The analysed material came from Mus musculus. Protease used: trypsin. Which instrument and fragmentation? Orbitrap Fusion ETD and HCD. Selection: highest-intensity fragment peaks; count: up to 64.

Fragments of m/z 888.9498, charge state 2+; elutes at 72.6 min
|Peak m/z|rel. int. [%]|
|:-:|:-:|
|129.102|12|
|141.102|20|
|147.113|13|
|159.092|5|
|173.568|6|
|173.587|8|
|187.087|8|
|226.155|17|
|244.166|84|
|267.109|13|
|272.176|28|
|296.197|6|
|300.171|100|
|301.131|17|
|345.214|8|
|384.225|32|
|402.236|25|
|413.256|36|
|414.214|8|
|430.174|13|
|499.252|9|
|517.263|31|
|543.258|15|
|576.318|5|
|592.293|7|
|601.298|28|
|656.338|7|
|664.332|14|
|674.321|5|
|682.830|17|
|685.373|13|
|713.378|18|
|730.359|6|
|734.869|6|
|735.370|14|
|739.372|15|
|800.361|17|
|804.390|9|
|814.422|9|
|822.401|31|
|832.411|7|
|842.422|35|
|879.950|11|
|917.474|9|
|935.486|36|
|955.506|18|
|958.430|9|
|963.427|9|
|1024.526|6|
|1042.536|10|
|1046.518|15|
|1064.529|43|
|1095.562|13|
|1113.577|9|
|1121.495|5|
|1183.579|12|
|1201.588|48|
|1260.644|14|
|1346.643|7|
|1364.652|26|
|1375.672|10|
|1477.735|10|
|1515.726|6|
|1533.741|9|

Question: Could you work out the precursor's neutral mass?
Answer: 1775.885 Da, which is the difference m/z − 1.00728 multiplied by 2.

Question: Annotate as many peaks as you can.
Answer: {"y1": 147.113, "y2": 244.166, "y3": 345.214, "y4": 402.236, "y5": 517.263, "y6": 664.332, "y7": 735.370, "y8": 822.401, "y9": 935.486, "y10": 1064.529, "y11": 1201.588, "y11²⁺": 601.298, "y12": 1364.652, "y12²⁺": 682.830, "y13": 1477.735, "y13²⁺": 739.372, "y14²⁺": 832.411, "b2": 300.171, "b3": 413.256, "b4": 576.318, "b5": 713.378, "b6": 842.422, "b7": 955.506, "b8": 1042.536, "b9": 1113.577, "b10": 1260.644, "b11": 1375.672, "b13": 1533.741, "y1-H2O": 129.102, "y2-H2O": 226.155, "y4-H2O": 384.225, "y5-H2O": 499.252, "y8-H2O": 804.390, "y9-H2O": 917.474, "y10-H2O": 1046.518, "y11-H2O": 1183.579, "y11-H2O²⁺": 592.293, "y12-H2O": 1346.643, "y12-NH3²⁺": 674.321, "y13-H2O²⁺": 730.359, "b8-H2O": 1024.526, "b9-H2O": 1095.562, "b13-H2O": 1515.726, "a2": 272.176, "a6": 814.422, "p-H2O²⁺": 879.950, "internal-HE": 267.109, "internal-YH": 301.131, "internal-LYH": 414.214, "internal-YHE": 430.174, "internal-LYHE": 543.258, "Imm-W": 159.092}

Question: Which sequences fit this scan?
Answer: LWLYHELSAFN[Deamidated]GTPK - 99%

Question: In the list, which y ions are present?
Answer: y1, y2, y3, y4, y5, y6, y7, y8, y9, y10, y11, y12, y13 and y14.

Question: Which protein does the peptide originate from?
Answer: Secretoglobin family 2B member 24 (Scgb2b24, Q7M747), residues 40 to 54.

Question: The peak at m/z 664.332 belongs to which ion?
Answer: The signal at m/z 664.332 corresponds to y6, namely the last 6 residues (FNGTPK), charge 1+.

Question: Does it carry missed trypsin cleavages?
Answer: No site was missed.